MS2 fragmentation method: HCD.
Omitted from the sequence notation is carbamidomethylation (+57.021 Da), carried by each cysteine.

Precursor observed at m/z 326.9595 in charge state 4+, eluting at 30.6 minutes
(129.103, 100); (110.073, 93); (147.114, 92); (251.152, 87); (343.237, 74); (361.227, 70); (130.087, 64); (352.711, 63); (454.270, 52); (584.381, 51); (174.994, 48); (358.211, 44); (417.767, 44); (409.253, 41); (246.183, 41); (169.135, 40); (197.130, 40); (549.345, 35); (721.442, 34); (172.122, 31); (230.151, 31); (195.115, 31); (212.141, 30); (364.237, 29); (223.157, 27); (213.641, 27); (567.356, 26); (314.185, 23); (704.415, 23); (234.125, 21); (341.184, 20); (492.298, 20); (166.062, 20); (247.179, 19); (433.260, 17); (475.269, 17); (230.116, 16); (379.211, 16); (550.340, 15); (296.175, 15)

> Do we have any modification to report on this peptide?
No reportable modification.

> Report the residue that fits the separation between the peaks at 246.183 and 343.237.
A difference of 97.054 is observed; it matches proline (P), residue mass 97.053.

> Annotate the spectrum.
110.073 [imm. H]; 129.103 [y1-H2O]; 130.087 [y1-NH3]; 147.114 [y1]; 169.135 [PV-CO internal]; 172.122 [y3 2+]; 197.130 [PV internal]; 212.141 [b2-H2O]; 223.157 [LH-CO internal]; 230.116 [TQ internal]; 230.151 [b2]; 246.183 [y2]; 251.152 [LH internal]; 341.184 [b3-NH3]; 343.237 [y3]; 352.711 [b6-NH3 2+]; 358.211 [b3]; 361.227 [b6 2+]; 364.237 [ILH internal]; 379.211 [HIQ internal]; 409.253 [b7-NH3 2+]; 417.767 [b7 2+]; 454.270 [b4-NH3]; 492.298 [QILH internal]; 567.356 [b5-NH3]; 584.381 [b5]; 704.415 [b6-NH3]; 721.442 [b6]

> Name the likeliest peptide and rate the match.
  KTQILHIQPVK: 99%

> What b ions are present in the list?
b2, b3, b5, b6 and b7.

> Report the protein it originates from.
tRNA wybutosine-synthesizing protein 2 homolog (TRMT12, Q53H54), residues 416 to 426.

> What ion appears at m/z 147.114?
The signal at m/z 147.114 corresponds to y1, namely the last residue (K), charge 1+.

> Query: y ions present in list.
y1, y2 and y3.